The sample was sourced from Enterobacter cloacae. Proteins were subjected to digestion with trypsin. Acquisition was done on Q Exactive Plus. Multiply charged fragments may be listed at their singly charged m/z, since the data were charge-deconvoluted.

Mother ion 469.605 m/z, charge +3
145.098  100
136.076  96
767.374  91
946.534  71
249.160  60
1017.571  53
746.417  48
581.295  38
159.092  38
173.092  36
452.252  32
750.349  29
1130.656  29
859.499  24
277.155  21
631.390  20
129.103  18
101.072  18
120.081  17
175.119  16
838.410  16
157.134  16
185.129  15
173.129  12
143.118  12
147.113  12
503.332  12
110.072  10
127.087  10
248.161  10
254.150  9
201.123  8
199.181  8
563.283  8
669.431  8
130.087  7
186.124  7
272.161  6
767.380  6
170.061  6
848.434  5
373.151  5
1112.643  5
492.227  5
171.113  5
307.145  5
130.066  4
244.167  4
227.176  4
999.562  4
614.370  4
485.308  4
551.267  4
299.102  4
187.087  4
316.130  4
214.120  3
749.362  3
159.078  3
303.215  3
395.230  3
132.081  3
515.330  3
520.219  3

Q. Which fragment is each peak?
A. 101.072 -> immonium Q | 136.076 -> immonium Y | 157.134 -> internal LA-CO | 159.078 -> internal AS | 173.129 -> internal SL-CO | 175.119 -> y1 | 185.129 -> internal LA | 199.181 -> internal LL-CO | 201.123 -> internal SL | 227.176 -> internal LL | 249.160 -> a2 | 254.150 -> internal LAS-H2O | 272.161 -> internal LAS | 277.155 -> b2 | 303.215 -> y2 | 503.332 -> y4 | 614.370 -> y5-NH3 | 631.390 -> y5 | 746.417 -> y6 | 859.499 -> y7 | 946.534 -> y8 | 999.562 -> y9-H2O | 1017.571 -> y9 | 1112.643 -> y10-H2O | 1130.656 -> y10

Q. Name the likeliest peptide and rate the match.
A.
* YLLASLDQSLKR	0.85
* YLIASLDQSLKR	0.15

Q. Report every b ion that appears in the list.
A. b2.

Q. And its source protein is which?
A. Aldo/keto reductase (N5E88_10510, A0AA42QY24), residues 115 to 126 (not unique: other genes encoding it, 18).

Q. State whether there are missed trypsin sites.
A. The count is 1, after K11.

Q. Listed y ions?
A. y1, y2, y4, y5, y6, y7, y8, y9 and y10.